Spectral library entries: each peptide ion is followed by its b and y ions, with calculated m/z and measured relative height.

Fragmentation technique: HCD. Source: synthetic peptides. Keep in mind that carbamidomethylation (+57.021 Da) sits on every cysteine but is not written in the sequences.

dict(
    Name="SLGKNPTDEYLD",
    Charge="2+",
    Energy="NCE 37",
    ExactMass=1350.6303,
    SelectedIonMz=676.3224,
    peaks=[(134.045, 15, "y1+"), (201.123, 70, "b2+"), (247.129, 100, "y2+"), (258.145, 5, "b3+"), (386.240, 18, "b4+"), (407.209, 5, "b8++"), (471.730, 8, "b9++"), (500.283, 68, "b5+"), (597.336, 3, "b6+"), (698.383, 7, "b7+"), (813.410, 27, "b8+"), (852.362, 9, "y7+"), (942.453, 87, "b9+"), (1105.516, 32, "b10+"), (1151.521, 7, "y10+")]
)

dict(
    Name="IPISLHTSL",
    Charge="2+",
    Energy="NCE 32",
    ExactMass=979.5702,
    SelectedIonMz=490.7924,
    peaks=[(110.071, 8, "immonium H"), (132.102, 27, "y1+"), (211.144, 34, "b2+"), (425.245, 32, "b8++"), (434.250, 100, "y8++"), (457.241, 29, "y4+"), (657.357, 43, "y6+"), (770.441, 21, "y7+"), (867.493, 26, "y8+")]
)

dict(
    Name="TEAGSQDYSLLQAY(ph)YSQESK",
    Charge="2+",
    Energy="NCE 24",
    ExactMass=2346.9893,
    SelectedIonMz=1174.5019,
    peaks=[(147.113, 4, "y1+"), (231.098, 5, "b2+"), (234.145, 16, "y2+"), (363.187, 17, "y3+"), (491.246, 15, "y4+"), (574.247, 7, "b6+"), (578.278, 37, "y5+"), (689.274, 21, "b7+"), (741.341, 49, "y6+"), (852.337, 31, "b8+"), (939.369, 16, "b9+"), (951.911, 5, "y15++"), (984.371, 55, "y7+"), (995.427, 17, "y16++"), (1023.938, 17, "y17++"), (1052.453, 29, "b10+"), (1055.408, 100, "y8+"), (1059.457, 91, "y18++"), (1183.467, 62, "y9+"), (1293.596, 30, "b12+"), (1296.551, 86, "y10+"), (1364.633, 14, "b13+"), (1409.635, 34, "y11+"), (1496.667, 57, "y12+"), (1607.662, 7, "b14+"), (1659.730, 20, "y13+"), (1770.726, 7, "b15+"), (1774.757, 15, "y14+")]
)